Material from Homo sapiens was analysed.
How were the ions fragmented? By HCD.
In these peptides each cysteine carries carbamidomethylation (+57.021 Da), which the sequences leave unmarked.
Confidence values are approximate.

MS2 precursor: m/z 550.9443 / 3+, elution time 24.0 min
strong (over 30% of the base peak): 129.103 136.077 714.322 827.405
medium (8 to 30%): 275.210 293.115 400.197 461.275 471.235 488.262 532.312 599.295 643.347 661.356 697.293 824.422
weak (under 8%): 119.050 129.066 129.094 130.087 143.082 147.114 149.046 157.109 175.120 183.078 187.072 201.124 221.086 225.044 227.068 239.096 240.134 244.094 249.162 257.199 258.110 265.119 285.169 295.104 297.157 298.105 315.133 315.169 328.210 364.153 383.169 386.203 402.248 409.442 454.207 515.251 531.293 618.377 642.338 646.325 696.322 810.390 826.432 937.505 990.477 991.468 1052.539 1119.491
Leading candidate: RQDAQDLYEAGEKK
Confidence: confident
Lower-ranked matches: none found
PTMs: none
Intensity explained: 86%
Bond coverage: 11 of 13
Neutral mass: 1649.811 Da
Ion assignments: 129.066 (int AG), 129.103 (y1-H2O), 130.087 (y1-NH3), 136.077 (imm(Y)), 147.114 (y1), 187.072 (int DA), 244.094 (int QD), 257.199 (y2-H2O), 258.110 (int EAG), 265.119 (int YE-CO), 275.210 (y2), 285.169 (b2), 293.115 (int YE), 297.157 (int GEK-H2O), 315.133 (int QDA), 315.169 (int GEK), 364.153 (int YEA), 383.169 (b3-NH3), 386.203 (int AGEK), 400.197 (b3), 454.207 (b4-NH3), 461.275 (y4), 471.235 (b4), 532.312 (y5), 599.295 (b5), 643.347 (y6-H2O), 661.356 (y6), 697.293 (b6-NH3), 714.322 (b6), 824.422 (y7), 827.405 (b7), 937.505 (y8), 990.477 (b8), 1052.539 (y9)